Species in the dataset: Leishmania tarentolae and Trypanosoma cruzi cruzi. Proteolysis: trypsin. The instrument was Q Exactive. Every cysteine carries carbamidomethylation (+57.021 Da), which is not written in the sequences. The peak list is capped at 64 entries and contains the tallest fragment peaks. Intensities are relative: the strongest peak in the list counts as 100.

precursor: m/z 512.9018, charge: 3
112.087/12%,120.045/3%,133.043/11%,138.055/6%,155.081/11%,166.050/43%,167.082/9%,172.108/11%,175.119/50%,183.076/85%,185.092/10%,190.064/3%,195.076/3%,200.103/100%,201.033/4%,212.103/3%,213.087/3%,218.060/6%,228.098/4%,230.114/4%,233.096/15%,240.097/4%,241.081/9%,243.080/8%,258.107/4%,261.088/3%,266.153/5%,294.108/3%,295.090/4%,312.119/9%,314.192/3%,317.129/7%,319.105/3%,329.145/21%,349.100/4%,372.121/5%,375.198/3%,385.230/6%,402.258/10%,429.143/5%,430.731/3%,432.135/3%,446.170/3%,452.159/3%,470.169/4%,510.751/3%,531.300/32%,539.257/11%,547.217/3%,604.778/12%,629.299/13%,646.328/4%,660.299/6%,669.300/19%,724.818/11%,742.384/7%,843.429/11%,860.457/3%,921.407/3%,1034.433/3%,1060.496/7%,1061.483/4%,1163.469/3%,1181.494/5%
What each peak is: 112.087 is Imm-R-NH3 | 133.043 is Imm-C(cam) | 172.108 is a2 | 175.119 is y1 | 183.076 is b2-NH3 | 190.064 is internal GC-CO | 200.103 is b2 | 218.060 is internal GC | 230.114 is internal QE-CO | 233.096 is internal EM-CO | 240.097 is internal QE-H2O | 243.080 is internal EM-H2O | 258.107 is internal QE | 261.088 is internal EM | 266.153 is y4++ | 312.119 is b3-NH3 | 314.192 is y2-NH3 | 319.105 is internal GCT | 329.145 is b3 | 349.100 is internal MGC | 385.230 is y3-NH3 | 402.258 is y3 | 430.731 is y7++ | 446.170 is internal QEMG | 510.751 is y8++ | 531.300 is y4 | 539.257 is y9++ | 604.778 is y10++ | 629.299 is y5-NH3 | 646.328 is y5 | 660.299 is y11-H2O++ | 669.300 is y11++ | 724.818 is y12-NH3++ | 742.384 is y6-NH3 | 843.429 is y7-NH3 | 860.457 is y7
Best match: AQEMGCTLDEARR (firm, 99%)
PTMs: only the fixed ones; Precursor mass error: +1.0 ppm; Share of listed intensity explained: 75%; Bonds covered: 9 of 12; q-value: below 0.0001; From protein: C2H2-type domain-containing protein (LtaPh_2903700, A0A640KKP7); Taxon: Leishmania tarentolae; Observed mass: 1535.684 Da; Residues whose order the peaks leave open: A1-Q2, T7-L8, A11-R12